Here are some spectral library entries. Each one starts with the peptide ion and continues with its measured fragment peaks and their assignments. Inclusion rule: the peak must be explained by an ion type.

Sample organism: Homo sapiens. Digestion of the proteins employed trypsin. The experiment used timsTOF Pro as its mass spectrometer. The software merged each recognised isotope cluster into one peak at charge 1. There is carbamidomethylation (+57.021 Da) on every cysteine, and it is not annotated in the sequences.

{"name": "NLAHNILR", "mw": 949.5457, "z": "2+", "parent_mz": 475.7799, "mzs": [228.134, 252.107, 288.204, 323.144, 401.287, 410.246, 418.758, 436.233, 467.271, 478.280, 498.304, 515.330, 533.249, 550.271, 635.359, 646.334, 652.390, 663.357, 706.406, 723.427, 836.518], "intensities": [2, 1, 1, 4, 10, 1, 8, 5, 3, 2, 3, 45, 2, 2, 6, 2, 73, 4, 2, 100, 3], "ann": ["b2", "internal HN", "y2", "internal AHN", "y3", "y7-NH3(2+)", "y7(2+)", "b4", "precursor-NH3(2+)", "internal HNIL", "y4-NH3", "y4", "b5-NH3", "b5", "y5-NH3", "b6-NH3", "y5", "b6", "y6-NH3", "y6", "y7"]}
Conf.: firm